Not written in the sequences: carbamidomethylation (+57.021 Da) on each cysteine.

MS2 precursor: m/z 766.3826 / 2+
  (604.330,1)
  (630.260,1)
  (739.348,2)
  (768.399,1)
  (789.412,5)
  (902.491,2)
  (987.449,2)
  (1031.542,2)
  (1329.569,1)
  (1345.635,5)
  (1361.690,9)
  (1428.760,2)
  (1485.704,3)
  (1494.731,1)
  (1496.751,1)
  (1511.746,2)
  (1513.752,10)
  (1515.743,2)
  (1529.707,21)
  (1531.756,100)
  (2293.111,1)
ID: GLNTDELGQKEEAK (0.90)
Molecular formula: C63H106N18O26
Precursor error: -1.3 ppm
Intensity explained: 63%
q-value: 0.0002
Taxon: Mus musculus
Order not shown by the fragments: G1-D5, G8-Q9, K10-K14
Peak identities: y5 = 604.330 | y7 = 789.412 | y8 = 902.491 | y9 = 1031.542 | parent = 1531.756

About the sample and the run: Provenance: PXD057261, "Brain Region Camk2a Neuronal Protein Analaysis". The sample originates from Mus musculus. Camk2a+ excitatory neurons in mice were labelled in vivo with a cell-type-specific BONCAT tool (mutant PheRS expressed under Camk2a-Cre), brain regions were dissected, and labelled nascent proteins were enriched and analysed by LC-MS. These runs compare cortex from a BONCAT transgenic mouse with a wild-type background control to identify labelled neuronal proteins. Experimental condition: extract: BONCAT-labelled protein enrichment (DBCO beads). The proteins underwent trypsin digestion. Instrument = timsTOF Pro.